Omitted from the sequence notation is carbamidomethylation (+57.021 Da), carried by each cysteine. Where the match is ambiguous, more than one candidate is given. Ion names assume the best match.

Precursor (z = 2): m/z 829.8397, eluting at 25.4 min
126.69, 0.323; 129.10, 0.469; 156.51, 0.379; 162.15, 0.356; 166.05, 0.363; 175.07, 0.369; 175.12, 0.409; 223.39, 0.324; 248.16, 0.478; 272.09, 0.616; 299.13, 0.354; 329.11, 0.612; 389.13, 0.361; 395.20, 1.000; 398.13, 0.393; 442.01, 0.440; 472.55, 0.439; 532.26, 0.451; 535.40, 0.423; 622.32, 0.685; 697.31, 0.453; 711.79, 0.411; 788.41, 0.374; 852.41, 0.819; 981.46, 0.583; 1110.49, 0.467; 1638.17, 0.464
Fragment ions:
- y1-H2O+, 129.10
- a2+, 175.07
- y2+, 248.16
- b3-H2O+, 272.09
- b4-H2O+, 329.11
- internal GSDE, 389.13
- y3+, 395.20
- y5+, 622.32
- y7+, 852.41
- y8+, 981.46
- y9+, 1110.49
Top hit: DSSGSDEETENLM[+15.9949]TK (0.90)
Modifications: oxidation on M13; Chemical formula: C63H103N17O33S; Precursor mass error: +1.4 ppm; Intensity explained: 50%; Cleavages seen: 6 of 14; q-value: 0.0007; From protein: GCN1 activator of EIF2AK4 (GCN1, A0A671VTA2); Residues: 980-994; Taxon: Sparus aurata

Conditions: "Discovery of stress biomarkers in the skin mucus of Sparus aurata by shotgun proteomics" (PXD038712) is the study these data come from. Origin (species): Sparus aurata. Recorded for this sample: material: skin mucus; treatment: hypoxia. Proteins were digested with trypsin. MS instrument: Q Exactive.